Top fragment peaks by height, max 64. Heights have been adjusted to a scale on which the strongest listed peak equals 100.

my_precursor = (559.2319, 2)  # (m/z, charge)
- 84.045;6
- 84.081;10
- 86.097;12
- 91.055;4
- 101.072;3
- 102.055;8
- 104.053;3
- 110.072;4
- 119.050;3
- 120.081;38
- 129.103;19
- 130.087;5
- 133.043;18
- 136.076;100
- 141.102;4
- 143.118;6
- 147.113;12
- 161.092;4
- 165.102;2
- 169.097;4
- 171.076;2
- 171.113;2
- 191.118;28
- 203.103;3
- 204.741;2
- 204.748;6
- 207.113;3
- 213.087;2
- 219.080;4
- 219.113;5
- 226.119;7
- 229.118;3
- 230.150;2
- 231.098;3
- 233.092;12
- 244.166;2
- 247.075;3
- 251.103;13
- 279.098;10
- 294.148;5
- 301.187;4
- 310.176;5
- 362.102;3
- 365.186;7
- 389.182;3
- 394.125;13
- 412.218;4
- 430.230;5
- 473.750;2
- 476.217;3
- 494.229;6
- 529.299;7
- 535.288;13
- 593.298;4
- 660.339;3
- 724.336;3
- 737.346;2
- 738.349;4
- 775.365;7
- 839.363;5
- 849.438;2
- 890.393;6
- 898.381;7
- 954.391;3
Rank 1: YDDMVEAM[+15.9949]K
Estimated probability: 99%
Not ruled out: -
Modified residues: oxidation on M8
Chemical formula: C46H72N10O18S2
Precursor mass error: +2.2 ppm
Matched intensity: 54%
Measured neutral mass: 1116.449 Da
Order not fixed by the main ion series: none
Assigned peaks:
84.045  imm. E-18
84.081  imm. K-17
102.055  imm. E
104.053  imm. M
129.103  y1-18
130.087  y1-17
136.076  imm. Y
147.113  y1
230.150  y2-64
251.103  a2
279.098  b2
294.148  y2
301.187  y3-64
362.102  DDM internal
365.186  y3
394.125  b3
430.230  y4-64
476.217  y4-18
494.229  y4
529.299  y5-64
593.298  y5
660.339  y6-64
724.336  y6
775.365  y7-64
839.363  y7
890.393  y8-64
954.391  y8

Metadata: Digestion enzyme: trypsin. The instrument used was Q Exactive.